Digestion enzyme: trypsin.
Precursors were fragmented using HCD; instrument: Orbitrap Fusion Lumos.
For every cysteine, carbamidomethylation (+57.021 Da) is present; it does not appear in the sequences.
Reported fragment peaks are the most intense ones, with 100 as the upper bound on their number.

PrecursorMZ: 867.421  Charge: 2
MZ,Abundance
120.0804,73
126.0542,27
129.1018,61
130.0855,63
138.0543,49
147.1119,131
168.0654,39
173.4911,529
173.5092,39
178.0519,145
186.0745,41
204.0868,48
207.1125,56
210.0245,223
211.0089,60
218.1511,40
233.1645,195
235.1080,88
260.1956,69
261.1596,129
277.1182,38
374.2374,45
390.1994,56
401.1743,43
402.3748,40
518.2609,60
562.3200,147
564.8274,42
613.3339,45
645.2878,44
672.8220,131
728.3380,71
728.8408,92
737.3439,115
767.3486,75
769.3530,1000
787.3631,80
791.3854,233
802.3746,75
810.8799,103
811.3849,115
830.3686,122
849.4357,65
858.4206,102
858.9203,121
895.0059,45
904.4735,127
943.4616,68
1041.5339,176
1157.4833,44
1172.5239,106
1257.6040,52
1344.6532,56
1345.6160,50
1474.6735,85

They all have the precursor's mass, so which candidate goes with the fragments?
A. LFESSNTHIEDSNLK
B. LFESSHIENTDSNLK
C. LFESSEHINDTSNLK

C. Matched b and y fragment ions: 11 for A, 13 for B and 17 for C.

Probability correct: 99%
Peaks accounted for:
imm F: 120.0804
y(1)-H2O: 129.1018
y(1)-NH3: 130.0855
y(1): 147.1119
a(2): 233.1645
y(2): 260.1956
b(2): 261.1596
int(FE): 277.1182
y(3): 374.2374
b(3): 390.1994
y(5): 562.3200
y(12) 2+: 672.8220
y(13)-H2O 2+: 728.3380
y(13)-NH3 2+: 728.8408
y(13) 2+: 737.3439
y(7): 791.3854
y(14)-NH3 2+: 802.3746
y(14) 2+: 810.8799
y(14) 2+ 13C: 811.3849
b(7): 830.3686
precursor-H2O 2+: 858.4206
precursor-H2O 2+ 13C: 858.9203
y(8): 904.4735
b(8): 943.4616
y(9): 1041.5339
b(10): 1172.5239
y(11): 1257.6040
y(12): 1344.6532